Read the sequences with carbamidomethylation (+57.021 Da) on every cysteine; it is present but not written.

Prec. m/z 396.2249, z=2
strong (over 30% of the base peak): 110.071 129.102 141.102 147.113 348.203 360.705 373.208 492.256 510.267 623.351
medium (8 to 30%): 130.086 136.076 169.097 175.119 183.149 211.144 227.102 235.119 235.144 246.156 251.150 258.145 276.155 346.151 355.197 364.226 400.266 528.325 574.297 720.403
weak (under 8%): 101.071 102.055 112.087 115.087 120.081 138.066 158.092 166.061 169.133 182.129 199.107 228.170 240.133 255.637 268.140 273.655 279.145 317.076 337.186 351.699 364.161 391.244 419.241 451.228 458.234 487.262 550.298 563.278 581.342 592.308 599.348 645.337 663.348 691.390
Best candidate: APLHPEK
How sure: very strong
Lower-ranked matches: n/a
Molecular formula: C36H58N10O10
Precursor mass error: +1.9 ppm
Matched intensity: 78%
Backbone bonds with an ion: 6 of 6
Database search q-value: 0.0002
Source protein: Mitochondrial disaggregase (CLPB, Q9H078)
Organism: Homo sapiens
Neutral mass: 790.435 Da
What each peak is: [(373.21, "y3"), (360.71, "y6 2+"), (129.10, "y1-H2O"), (110.07, "immonium H"), (147.11, "y1"), (510.27, "y4"), (141.10, "a2"), (623.35, "y5"), (492.26, "y4-H2O"), (348.20, "internal PLH"), (720.40, "y6"), (130.09, "y1-NH3"), (183.15, "internal PL-CO"), (169.10, "b2"), (227.10, "internal PE"), (235.12, "internal HP"), (251.15, "internal LH"), (211.14, "internal PL"), (258.15, "y2-H2O"), (574.30, "internal PLHPE"), (355.20, "y3-H2O"), (276.16, "y2"), (346.15, "internal HPE-H2O"), (419.24, "b4"), (351.70, "y6-H2O 2+"), (255.64, "y4 2+"), (645.34, "b6"), (391.24, "a4"), (364.16, "internal HPE"), (102.06, "immonium E"), (199.11, "internal PE-CO")]

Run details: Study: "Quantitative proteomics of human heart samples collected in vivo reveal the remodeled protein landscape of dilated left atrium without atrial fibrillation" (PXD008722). The sample comes from Homo sapiens. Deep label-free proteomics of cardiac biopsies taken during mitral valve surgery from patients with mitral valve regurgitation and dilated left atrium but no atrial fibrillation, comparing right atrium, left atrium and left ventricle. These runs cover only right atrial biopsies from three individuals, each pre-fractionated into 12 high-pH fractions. Recorded for this sample: material: right atrium biopsy; clinical group: mitral valve regurgitation; fraction: 9. Peptides were generated by digestion with trypsin. For these measurements the instrument was Q Exactive and fragmentation was done by HCD.